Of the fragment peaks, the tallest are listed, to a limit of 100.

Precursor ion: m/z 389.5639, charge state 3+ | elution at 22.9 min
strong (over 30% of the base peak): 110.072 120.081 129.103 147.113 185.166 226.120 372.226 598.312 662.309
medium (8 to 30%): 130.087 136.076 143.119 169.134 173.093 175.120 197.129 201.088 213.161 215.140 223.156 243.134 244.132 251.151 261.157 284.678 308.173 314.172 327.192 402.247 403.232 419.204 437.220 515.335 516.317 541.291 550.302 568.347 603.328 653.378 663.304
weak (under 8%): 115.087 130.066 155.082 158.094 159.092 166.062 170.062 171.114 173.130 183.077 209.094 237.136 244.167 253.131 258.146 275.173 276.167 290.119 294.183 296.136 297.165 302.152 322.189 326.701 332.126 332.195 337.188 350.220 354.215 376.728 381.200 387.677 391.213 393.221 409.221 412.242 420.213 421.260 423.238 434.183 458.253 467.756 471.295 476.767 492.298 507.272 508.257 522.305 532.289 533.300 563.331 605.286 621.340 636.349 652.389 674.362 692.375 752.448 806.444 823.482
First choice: KWTVHILNR
How sure: 90%
Molecular formula: C54H87N17O12
Explained intensity: 11%
Cleavages seen: 5 of 8
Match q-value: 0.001
Precursor neutral mass: 1165.670 Da
Residues whose order the peaks leave open: K1-W2, T3-V4, L7-N8
Peak assignments: imm H at 110.072, y1 at 175.120, y3 at 402.247, y4 at 515.335, y5²⁺ at 326.701, y5 at 652.389, imm W at 159.092, b2-H2O at 297.165, b2²⁺ at 158.094

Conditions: Protease used: trypsin. How were the ions fragmented? By HCD.